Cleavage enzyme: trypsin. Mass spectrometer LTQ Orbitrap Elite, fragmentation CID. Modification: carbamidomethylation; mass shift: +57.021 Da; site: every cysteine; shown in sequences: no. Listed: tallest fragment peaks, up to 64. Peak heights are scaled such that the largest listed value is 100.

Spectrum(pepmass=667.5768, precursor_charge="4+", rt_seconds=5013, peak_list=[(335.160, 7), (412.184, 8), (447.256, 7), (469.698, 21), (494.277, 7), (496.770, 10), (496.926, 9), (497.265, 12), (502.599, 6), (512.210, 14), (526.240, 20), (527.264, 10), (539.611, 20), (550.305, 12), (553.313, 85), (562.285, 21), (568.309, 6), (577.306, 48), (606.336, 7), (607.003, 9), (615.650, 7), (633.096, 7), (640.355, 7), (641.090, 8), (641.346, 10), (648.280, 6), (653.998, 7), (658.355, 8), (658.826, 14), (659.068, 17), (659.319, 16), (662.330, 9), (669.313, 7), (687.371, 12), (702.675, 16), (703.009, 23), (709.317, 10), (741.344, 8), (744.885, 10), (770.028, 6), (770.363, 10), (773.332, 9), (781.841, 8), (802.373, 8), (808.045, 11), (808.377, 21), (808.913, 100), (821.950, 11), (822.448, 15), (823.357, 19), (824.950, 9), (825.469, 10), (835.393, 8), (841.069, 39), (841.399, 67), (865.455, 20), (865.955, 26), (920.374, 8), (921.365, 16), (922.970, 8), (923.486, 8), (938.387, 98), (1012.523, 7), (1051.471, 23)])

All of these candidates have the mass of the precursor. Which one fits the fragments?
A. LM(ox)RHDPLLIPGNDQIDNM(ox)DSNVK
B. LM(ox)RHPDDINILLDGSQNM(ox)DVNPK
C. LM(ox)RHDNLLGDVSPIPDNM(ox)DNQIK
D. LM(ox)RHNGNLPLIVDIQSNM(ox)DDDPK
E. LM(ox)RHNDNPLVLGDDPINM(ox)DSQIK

A: LM(ox)RHDPLLIPGNDQIDNM(ox)DSNVK. b and y ions matched in the spectrum: 27 for A, 1 for B, 3 for C, 4 for D and 1 for E.

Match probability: 0.99
Identified fragments:
335.160,b5^2
412.184,y7^2
447.256,y4
469.698,y8^2
496.770,b8^2
496.926,b13^3
497.265,b13^3 13C
512.210,internal PGNDQ
526.240,y9^2
539.611,b14^3
553.313,b9^2
562.285,y5
577.306,b15^3
615.650,b16^3
669.313,b5
687.371,b12^2
702.675,b18^3
703.009,b18^3 13C
709.317,y6
744.885,b13^2
770.028,b20^3
770.363,b20^3 13C
773.332,y14-17^2
781.841,y14^2
808.045,b21^3
808.377,b21^3 13C
808.913,b14^2
823.357,y7
841.069,b22^3
841.399,b22^3 13C
865.455,b15^2
865.955,b15^2 13C
920.374,y8-18
921.365,y8-17
922.970,b16^2
938.387,y8
1051.471,y9